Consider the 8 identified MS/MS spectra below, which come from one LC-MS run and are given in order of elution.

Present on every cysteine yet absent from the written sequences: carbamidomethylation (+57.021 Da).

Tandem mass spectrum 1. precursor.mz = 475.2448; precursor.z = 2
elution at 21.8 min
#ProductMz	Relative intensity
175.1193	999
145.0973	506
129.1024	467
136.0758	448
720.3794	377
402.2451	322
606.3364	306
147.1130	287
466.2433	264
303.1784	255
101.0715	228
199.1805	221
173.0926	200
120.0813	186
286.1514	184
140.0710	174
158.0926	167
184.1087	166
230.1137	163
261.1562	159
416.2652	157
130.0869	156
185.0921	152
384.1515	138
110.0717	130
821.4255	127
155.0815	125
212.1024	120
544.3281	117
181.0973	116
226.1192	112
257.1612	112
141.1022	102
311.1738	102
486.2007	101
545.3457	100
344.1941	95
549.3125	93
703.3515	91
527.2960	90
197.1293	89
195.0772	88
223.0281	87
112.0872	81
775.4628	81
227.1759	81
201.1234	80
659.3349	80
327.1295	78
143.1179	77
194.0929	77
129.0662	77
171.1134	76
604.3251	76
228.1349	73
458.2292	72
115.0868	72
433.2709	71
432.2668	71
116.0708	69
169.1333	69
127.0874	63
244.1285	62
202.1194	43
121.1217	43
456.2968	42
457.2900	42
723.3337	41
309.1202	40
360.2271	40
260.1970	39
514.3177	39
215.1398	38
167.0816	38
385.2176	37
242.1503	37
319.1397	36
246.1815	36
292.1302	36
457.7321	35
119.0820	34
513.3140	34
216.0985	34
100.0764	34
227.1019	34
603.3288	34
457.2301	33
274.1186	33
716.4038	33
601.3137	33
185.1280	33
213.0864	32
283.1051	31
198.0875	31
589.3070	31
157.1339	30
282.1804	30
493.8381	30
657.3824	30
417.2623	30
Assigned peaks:
- y1, 175.1193
- y2, 303.1784
- y3, 402.2451
- y4, 549.3125
- y5, 606.3364
- y6, 720.3794
- y7, 821.4255
- b2, 230.1137
- y1-NH3, 158.0926
- y2-NH3, 286.1514
- y3-NH3, 385.2176
- y5-NH3, 589.3070
- y6-NH3, 703.3515
- b2-H2O, 212.1024
- b2-NH3, 213.0864
- b3-NH3, 327.1295
- b4-NH3, 384.1515
- a1, 101.0715
- a2, 202.1194
- parent-H2O^2+, 466.2433
- internal NGF, 319.1397
- immonium R-NH3, 112.0872
- immonium F, 120.0813
ID: QTNGFVQR - confident, 99%
Error: -2.8 ppm | Source protein: Methionine--tRNA ligase, mitochondrial (MARS2, Q96GW9) | Position in protein: 482-489 | Protein's organism: Homo sapiens | Order taken from the database: none

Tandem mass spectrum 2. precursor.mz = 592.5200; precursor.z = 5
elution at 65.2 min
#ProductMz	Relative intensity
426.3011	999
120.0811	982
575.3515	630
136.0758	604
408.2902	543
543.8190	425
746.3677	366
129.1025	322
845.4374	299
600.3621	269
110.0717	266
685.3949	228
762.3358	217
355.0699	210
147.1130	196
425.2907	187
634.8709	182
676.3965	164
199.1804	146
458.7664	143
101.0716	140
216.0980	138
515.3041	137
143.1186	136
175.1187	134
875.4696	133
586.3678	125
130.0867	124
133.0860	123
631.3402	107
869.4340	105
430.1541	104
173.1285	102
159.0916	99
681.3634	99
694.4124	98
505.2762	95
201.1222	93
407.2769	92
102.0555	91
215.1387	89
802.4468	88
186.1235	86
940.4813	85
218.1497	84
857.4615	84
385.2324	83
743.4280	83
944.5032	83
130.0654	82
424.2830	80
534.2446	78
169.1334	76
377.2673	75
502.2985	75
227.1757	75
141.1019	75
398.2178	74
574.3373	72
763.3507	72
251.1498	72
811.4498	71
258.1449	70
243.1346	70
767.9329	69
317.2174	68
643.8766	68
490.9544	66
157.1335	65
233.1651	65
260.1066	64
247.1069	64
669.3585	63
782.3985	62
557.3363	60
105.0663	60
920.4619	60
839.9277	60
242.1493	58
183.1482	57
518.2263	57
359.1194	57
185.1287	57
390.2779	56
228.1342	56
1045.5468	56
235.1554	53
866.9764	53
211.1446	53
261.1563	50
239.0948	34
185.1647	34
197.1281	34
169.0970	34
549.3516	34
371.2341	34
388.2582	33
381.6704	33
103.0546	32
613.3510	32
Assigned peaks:
- y1, 147.1130
- y2, 218.1497
- y3, 317.2174
- y4, 388.2582
- y5, 502.2985
- y6, 631.3402
- y7, 746.3677
- y8, 845.4374
- y9, 944.5032
- y10, 1045.5468
- b6^2+, 385.2324
- b7^2+, 458.7664
- b8^2+, 515.3041
- b9^2+, 543.8190
- b10^2+, 600.3621
- b11^2+, 643.8766
- b13^2+, 767.9329
- b14^2+, 811.4498
- y1-H2O, 129.1025
- y1-NH3, 130.0867
- y2-NH3, 201.1222
- b11-H2O^2+, 634.8709
- b12-H2O^2+, 685.3949
- b14-H2O^2+, 802.4468
- b15-NH3^2+, 866.9764
- internal PI-CO, 183.1482
- internal PI, 211.1446
- internal SQ, 216.0980
- internal AVA, 242.1493
- internal IH, 251.1498
- internal GIS, 258.1449
- internal DEN, 359.1194
- internal HFL, 398.2178
- internal DENA, 430.1541
- immonium Q, 101.0716
- immonium E, 102.0555
- immonium H, 110.0717
- immonium F, 120.0811
- immonium Y, 136.0758
ID: RKPIHHFLGISTFSQYTVVDENAVAK with an M+1 precursor - probable, 90%
Source protein: Alcohol dehydrogenase 1A (ADH1A, P07327) | Position in protein: 135-160 | Protein's organism: Homo sapiens | Order taken from the database: R1-H6, T12-F13, Q15-Y16

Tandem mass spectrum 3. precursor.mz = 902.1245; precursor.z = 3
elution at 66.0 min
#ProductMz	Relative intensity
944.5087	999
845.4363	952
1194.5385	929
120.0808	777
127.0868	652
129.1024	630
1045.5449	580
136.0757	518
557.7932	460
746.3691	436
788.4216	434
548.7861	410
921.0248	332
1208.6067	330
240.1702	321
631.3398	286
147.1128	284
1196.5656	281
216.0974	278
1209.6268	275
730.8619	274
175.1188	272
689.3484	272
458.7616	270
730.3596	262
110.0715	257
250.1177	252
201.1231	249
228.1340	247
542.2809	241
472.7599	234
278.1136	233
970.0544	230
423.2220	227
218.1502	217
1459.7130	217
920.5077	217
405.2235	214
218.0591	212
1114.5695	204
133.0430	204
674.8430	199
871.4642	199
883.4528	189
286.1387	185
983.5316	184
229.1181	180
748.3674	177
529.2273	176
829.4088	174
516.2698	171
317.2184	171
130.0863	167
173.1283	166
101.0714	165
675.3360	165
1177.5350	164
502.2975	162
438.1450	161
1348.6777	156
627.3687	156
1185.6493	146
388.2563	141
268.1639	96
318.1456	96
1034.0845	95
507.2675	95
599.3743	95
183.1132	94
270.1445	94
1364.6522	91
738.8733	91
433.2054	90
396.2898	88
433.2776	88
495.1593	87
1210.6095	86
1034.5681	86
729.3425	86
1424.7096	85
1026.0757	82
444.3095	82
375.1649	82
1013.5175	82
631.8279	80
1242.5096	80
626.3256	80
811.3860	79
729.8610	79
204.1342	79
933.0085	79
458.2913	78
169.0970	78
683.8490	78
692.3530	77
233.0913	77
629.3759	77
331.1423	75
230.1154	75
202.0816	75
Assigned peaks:
- y1, 147.1128
- y2, 218.1502
- y3, 317.2184
- y4, 388.2563
- y5, 502.2975
- y6, 631.3398
- y7, 746.3691
- y9, 944.5087
- y9^2+, 472.7599
- y10, 1045.5449
- y11, 1208.6067
- b5, 675.3360
- b6, 788.4216
- b7, 845.4363
- b7^2+, 423.2220
- y1-H2O, 129.1024
- y1-NH3, 130.0863
- y2-NH3, 201.1231
- y7-NH3, 729.3425
- immonium Q, 101.0714
- immonium H, 110.0715
- immonium F, 120.0808
- immonium Y, 136.0757
ID: (+43.01)-PIHHFLGTSTFSQYTVVDENAVAK - probable, 90%
Error: +8.3 ppm | Source protein: All-trans-retinol dehydrogenase [NAD(+)] ADH1B (ADH1B, P00325) | Position in protein: 137-160 | Protein's organism: Homo sapiens | Order taken from the database: P1-F5, T8-Q13

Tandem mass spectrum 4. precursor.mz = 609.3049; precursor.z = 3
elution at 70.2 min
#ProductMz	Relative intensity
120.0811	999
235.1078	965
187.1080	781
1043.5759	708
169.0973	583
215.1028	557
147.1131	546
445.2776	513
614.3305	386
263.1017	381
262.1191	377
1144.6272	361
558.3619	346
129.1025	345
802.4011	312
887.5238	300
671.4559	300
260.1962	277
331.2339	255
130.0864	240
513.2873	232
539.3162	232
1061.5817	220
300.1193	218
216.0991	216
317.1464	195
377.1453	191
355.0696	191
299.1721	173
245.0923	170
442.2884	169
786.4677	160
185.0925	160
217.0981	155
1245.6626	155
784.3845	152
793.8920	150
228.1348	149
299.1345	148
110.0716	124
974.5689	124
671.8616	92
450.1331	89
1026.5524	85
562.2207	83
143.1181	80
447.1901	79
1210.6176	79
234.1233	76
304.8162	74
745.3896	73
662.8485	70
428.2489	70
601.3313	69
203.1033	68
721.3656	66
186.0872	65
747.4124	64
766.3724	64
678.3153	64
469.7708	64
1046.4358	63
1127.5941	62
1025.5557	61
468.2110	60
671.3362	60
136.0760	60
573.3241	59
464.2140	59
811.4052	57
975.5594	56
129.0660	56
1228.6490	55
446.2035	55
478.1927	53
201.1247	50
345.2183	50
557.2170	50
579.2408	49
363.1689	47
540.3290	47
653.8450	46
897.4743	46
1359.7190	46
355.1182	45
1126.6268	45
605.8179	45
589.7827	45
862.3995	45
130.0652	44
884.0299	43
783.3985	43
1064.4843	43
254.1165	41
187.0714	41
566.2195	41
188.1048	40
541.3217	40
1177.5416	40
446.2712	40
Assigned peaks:
- y1, 147.1131
- y2, 260.1962
- y3, 331.2339
- y4, 445.2776
- y5, 558.3619
- y6, 671.4559
- y7, 786.4677
- y8, 887.5238
- y9, 974.5689
- y10, 1061.5817
- y1-NH3, 130.0864
- y4-NH3, 428.2489
- y10-H2O, 1043.5759
- b2-H2O, 254.1165
- a1, 129.1025
- internal LNA, 299.1721
- internal FNT, 363.1689
- internal DFN, 377.1453
- internal DFNT, 478.1927
- immonium F, 120.0811
ID: (+43.01)-LDFNTMSSTDLLNALK - confident, 99%
Error: +0.1 ppm | Source protein: UDP-glucuronosyltransferase 2B11 (UGT2B11, O75310) | Position in protein: 415-430 | Protein's organism: Homo sapiens | Order taken from the database: L1-M6

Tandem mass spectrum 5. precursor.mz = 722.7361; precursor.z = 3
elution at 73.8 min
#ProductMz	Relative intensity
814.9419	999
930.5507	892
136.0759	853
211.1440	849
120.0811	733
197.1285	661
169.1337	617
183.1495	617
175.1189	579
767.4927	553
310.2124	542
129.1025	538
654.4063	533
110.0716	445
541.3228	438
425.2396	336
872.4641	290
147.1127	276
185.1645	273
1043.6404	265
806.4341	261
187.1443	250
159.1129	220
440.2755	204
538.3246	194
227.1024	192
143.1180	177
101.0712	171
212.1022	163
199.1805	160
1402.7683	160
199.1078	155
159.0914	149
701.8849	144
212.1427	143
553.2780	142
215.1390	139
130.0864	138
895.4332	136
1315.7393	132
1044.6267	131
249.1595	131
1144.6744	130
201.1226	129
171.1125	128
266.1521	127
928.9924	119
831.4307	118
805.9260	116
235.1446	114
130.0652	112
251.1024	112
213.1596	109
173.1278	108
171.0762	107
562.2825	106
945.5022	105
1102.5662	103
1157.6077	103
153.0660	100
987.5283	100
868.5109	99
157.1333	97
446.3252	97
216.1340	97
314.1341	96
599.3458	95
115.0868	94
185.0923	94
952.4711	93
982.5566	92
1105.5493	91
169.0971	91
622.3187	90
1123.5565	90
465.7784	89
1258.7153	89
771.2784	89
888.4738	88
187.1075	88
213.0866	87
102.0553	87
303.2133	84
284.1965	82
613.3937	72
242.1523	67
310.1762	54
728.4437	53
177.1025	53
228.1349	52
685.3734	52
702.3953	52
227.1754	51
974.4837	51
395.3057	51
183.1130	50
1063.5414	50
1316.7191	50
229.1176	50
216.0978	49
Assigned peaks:
- y1, 175.1189
- y2, 303.2133
- y3, 440.2755
- y4, 541.3228
- y5, 654.4063
- y6, 767.4927
- y7, 930.5507
- y7^2+, 465.7784
- y8, 1043.6404
- y9, 1144.6744
- y10, 1258.7153
- y11, 1315.7393
- y12, 1402.7683
- y12^2+, 701.8849
- y14^2+, 814.9419
- y15^2+, 872.4641
- y16^2+, 928.9924
- b2, 211.1440
- b3, 310.2124
- b5, 538.3246
- b11, 1123.5565
- y14-H2O^2+, 805.9260
- y14-NH3^2+, 806.4341
- b11-H2O, 1105.5493
- b18-H2O^2+, 987.5283
- a2, 183.1495
- internal PV-CO, 169.1337
- internal DP-CO, 185.0923
- internal VI-CO, 185.1645
- internal TL-CO, 187.1443
- internal PV, 197.1285
- internal PE-CO, 199.1078
- internal IL-CO, 199.1805
- internal ID-CO, 201.1226
- internal DP, 213.0866
- internal VI, 213.1596
- internal TL, 215.1390
- internal NT, 216.0978
- internal PE, 227.1024
- internal IL, 227.1754
- internal ID, 229.1176
- internal PES, 314.1341
- internal PVID, 425.2396
- immonium E, 102.0553
- immonium H, 110.0716
- immonium Y, 136.0759
ID: LPVIDPESGNTLYILTHKR - confident, 99%
Error: +0.9 ppm | Source protein: 5'-AMP-activated protein kinase subunit gamma-1 (PRKAG1, P54619) | Position in protein: 153-171 | Protein's organism: Homo sapiens | Order taken from the database: L1-P2, P6-E7

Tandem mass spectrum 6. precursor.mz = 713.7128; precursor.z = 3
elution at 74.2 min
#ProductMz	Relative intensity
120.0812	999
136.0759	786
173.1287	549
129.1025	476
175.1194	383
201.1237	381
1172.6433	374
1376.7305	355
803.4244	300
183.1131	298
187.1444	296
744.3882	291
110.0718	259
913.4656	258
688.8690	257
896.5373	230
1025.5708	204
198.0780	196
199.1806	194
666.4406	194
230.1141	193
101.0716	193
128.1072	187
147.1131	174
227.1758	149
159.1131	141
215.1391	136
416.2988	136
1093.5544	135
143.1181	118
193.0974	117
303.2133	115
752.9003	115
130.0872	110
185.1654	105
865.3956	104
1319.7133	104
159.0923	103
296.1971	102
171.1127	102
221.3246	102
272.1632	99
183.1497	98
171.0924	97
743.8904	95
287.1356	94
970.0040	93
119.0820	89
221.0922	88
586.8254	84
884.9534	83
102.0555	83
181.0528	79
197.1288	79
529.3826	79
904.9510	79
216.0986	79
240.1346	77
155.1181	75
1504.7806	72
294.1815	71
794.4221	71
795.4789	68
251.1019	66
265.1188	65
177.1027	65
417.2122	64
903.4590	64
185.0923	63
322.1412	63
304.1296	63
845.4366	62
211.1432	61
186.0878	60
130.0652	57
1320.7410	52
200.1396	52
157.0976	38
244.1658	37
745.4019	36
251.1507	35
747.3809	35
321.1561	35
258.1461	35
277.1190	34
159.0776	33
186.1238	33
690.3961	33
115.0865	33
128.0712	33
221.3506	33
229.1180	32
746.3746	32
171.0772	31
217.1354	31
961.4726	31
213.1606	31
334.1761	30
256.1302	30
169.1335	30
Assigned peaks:
- y1, 175.1194
- y2, 303.2133
- y3, 416.2988
- y4, 529.3826
- y5, 666.4406
- y6, 795.4789
- y7, 896.5373
- y8, 1025.5708
- y9, 1172.6433
- y9^2+, 586.8254
- y10, 1319.7133
- y11, 1376.7305
- y11^2+, 688.8690
- y12, 1504.7806
- y12^2+, 752.9003
- y13^2+, 803.4244
- y14^2+, 884.9534
- y15^2+, 913.4656
- y16^2+, 970.0040
- b2, 201.1237
- y3-NH3^2+, 200.1396
- y12-H2O^2+, 743.8904
- y12-NH3^2+, 744.3882
- y13-H2O^2+, 794.4221
- y15-NH3^2+, 904.9510
- b2-H2O, 183.1131
- b3-H2O, 296.1971
- b7-NH3, 746.3746
- a2, 173.1287
- internal LG-CO, 143.1181
- internal LG, 171.1127
- internal QG, 186.0878
- internal TL-CO, 187.1444
- internal GY-CO, 193.0974
- internal TL-H2O, 197.1288
- internal LL-CO, 199.1806
- internal TL, 215.1391
- internal GY, 221.0922
- internal LL, 227.1758
- internal TQ, 230.1141
- internal HL, 251.1507
- internal YT, 265.1188
- internal TLG, 272.1632
- internal FE, 277.1190
- internal TQG, 287.1356
- internal GYT-H2O, 304.1296
- internal GYT, 322.1412
- internal LGY, 334.1761
- immonium Q, 101.0716
- immonium E, 102.0555
- immonium H, 110.0718
- immonium F, 120.0812
- immonium Y, 136.0759
ID: VTLGYTQGFFETEHLLKR - confident, 99%
Error: +0.2 ppm | Source protein: UDP-glucuronosyltransferase 1A4 (UGT1A4, P22310) | Position in protein: 92-109 | Protein's organism: Homo sapiens | Order taken from the database: V1-T2

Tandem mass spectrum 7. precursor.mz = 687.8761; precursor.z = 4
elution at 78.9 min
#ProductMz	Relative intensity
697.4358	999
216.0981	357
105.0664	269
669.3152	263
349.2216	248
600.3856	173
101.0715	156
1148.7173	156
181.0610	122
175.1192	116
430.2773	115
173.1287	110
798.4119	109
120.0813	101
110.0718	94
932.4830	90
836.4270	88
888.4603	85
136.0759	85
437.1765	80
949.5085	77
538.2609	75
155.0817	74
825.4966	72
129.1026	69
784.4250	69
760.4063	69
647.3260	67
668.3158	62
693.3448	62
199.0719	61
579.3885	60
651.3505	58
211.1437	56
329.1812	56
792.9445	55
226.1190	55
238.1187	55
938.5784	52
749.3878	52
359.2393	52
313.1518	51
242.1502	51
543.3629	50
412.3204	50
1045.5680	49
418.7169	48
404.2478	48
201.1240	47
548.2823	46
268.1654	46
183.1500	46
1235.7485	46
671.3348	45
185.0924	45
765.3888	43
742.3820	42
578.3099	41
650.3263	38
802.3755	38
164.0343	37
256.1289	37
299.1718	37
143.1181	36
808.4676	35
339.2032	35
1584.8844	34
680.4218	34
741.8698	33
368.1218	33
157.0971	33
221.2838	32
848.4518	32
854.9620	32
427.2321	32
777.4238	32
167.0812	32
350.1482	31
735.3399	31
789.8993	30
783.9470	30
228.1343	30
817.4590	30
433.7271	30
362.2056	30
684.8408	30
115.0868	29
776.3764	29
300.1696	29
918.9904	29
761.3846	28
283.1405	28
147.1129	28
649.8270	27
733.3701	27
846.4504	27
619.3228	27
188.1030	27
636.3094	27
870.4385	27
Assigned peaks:
- y1, 175.1192
- y3, 359.2393
- y4, 430.2773
- y5, 543.3629
- y6, 600.3856
- y7, 697.4358
- y7^2+, 349.2216
- y8, 825.4966
- y9, 938.5784
- y11, 1148.7173
- y12, 1235.7485
- y15, 1584.8844
- y15^2+, 792.9445
- b2, 216.0981
- b3, 313.1518
- y8-NH3, 808.4676
- y15-H2O^2+, 783.9470
- b2-NH3, 199.0719
- b8-H2O, 735.3399
- a2, 188.1030
- internal GP, 155.0817
- internal PS-CO, 157.0971
- internal PS-H2O, 167.0812
- internal LP-CO, 183.1500
- internal PS, 185.0924
- internal LP, 211.1437
- internal QP, 226.1190
- internal LN, 228.1343
- internal PSA-H2O, 238.1187
- internal QL, 242.1502
- internal PSA, 256.1289
- internal PGL, 268.1654
- internal GPQ, 283.1405
- internal LNA, 299.1718
- internal PQL, 339.2032
- internal PDH, 350.1482
- internal QLNA, 427.2321
- internal PDHS, 437.1765
- internal PSAGPQ, 538.2609
- immonium Q, 101.0715
- immonium H, 110.0718
ID: SQPSAGPQLNALPDHSPLLQPGLAALR - confident, 99%
Error: +1.2 ppm | Source protein: Alpha-tocopherol transfer protein (TTPA, P49638) | Position in protein: 6-32 | Protein's organism: Homo sapiens | Order taken from the database: S1-Q2, S4-L12, P13-H15, P17-L18, A25-L26

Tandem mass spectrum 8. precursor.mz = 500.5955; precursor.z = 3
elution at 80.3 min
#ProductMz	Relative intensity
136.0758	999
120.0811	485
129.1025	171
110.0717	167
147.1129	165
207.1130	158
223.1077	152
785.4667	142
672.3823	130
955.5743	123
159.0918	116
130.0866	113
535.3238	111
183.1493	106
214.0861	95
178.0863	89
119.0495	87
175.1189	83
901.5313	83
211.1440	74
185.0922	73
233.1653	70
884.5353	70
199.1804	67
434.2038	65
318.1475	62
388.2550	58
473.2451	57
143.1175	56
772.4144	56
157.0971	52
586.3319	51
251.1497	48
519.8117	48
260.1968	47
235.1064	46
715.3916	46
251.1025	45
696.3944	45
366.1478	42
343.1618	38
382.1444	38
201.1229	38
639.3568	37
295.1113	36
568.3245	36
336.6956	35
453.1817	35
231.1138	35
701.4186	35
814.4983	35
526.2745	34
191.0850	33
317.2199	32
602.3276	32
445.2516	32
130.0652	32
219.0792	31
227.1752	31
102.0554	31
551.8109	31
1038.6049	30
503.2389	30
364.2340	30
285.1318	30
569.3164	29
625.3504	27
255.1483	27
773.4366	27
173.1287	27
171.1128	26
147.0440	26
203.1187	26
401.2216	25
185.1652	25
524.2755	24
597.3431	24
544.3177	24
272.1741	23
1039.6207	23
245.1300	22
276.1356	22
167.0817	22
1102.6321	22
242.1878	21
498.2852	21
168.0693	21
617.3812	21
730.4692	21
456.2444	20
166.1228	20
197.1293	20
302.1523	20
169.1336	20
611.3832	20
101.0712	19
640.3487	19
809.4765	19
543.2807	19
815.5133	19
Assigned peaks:
- y1, 147.1129
- y2, 260.1968
- y3, 317.2199
- y4, 388.2550
- y5, 535.3238
- y6, 672.3823
- y6^2+, 336.6956
- y7, 785.4667
- y8, 884.5353
- y9, 955.5743
- y10^2+, 551.8109
- b2, 251.1025
- y1-H2O, 129.1025
- y1-NH3, 130.0866
- y2-H2O, 242.1878
- y10-CH4SO, 1038.6049
- y10-CH4SO^2+, 519.8117
- a2, 223.1077
- internal AV-CO, 143.1175
- internal AV, 171.1128
- internal M(+15.99)A-CO, 191.0850
- internal SF-CO, 207.1130
- internal M(+15.99)A, 219.0792
- internal SF, 235.1064
- internal IH, 251.1497
- internal FAG, 276.1356
- internal FM(+15.99), 295.1113
- internal M(+15.99)AV, 318.1475
- internal FM(+15.99)A, 366.1478
- internal SFM(+15.99), 382.1444
- internal SFM(+15.99)A, 453.1817
- immonium H, 110.0717
- immonium F, 120.0811
- immonium Y, 136.0758
ID: YSFM(+15.99)AVIHFAGLK - confident, 99%
Error: +0.3 ppm | Source protein: UDP-glucose 4-epimerase (GALE, Q14376) | Position in protein: 80-92 | Protein's organism: Homo sapiens | Order taken from the database: Y1-S2

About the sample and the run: The sample derives from Homo sapiens. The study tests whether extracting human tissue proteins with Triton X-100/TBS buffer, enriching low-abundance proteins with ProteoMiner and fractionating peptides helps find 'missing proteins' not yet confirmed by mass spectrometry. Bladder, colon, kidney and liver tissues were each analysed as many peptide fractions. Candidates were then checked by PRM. Experimental condition: material: liver tissue; method: LC-MS/MS, Q Exactive HF. The enzyme used for digestion was trypsin. Frag. method: HCD.